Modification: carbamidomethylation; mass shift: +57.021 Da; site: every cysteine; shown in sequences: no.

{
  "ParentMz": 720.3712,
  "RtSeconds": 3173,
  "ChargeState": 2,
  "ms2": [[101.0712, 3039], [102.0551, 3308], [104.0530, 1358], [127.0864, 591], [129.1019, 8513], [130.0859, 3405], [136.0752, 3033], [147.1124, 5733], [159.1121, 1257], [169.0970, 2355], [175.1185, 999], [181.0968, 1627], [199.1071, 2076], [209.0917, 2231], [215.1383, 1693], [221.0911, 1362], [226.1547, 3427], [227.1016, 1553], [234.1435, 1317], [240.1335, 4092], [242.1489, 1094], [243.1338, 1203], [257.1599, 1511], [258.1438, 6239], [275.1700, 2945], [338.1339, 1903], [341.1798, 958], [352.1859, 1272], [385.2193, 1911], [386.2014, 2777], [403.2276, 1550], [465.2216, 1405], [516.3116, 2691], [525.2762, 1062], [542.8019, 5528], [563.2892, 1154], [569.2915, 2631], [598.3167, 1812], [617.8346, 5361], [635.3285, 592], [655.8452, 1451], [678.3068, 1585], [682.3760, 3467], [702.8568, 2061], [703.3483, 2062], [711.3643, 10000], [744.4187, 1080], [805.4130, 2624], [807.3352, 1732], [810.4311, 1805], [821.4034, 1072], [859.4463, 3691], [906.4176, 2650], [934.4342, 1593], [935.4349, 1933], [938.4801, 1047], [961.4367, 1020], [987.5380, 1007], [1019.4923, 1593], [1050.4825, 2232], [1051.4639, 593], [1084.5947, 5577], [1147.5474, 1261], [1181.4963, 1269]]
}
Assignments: y1 +K (147.11), y2 +Q (275.17), y3 +Q (403.23), y4 +L (516.31), y6 +EV (744.42), y7 +D (859.45), y8 +K (987.54), y9 +P (1084.59), y9^2 (542.80), y11^2 +PE (655.85), b2 +EP (227.10), y1-H2O (129.10), y1-NH3 (130.09), y2-H2O (257.16), y2-NH3 (258.14), y3-H2O (385.22), y3-NH3 (386.20), y10-H2O^2 (598.32), b2-H2O (209.09), b3-H2O (338.13), b6-H2O (678.31), b8-H2O (906.42), b9-H2O (1019.49), b10-H2O (1147.55), a1 (102.06), a2 (199.11), parent-H2O^2 (711.36), int(PK) (226.15), int(LQ) (242.15), int(PKD) (341.18), int(PKDEV) (569.29), int(PKDEVL) (682.38), Imm-Q (101.07)
Assignment: EPEPKDEVLQQK (confidence 99%)
Mods: none
Molecular formula: C62H102N16O23
Theoretical neutral mass: 1438.7304 Da
Measured neutral mass: 1438.728 Da

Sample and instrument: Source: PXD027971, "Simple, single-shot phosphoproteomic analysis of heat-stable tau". The study covers Macaca mulatta and Rattus norvegicus. The sample: material: dorsolateral prefrontal cortex; time: 19.5 years of age; age group: aged, low tau phosphorylation; extract: heat-stable fraction, total lysate (unenriched). Digestion was done with trypsin. Instrument: Q Exactive.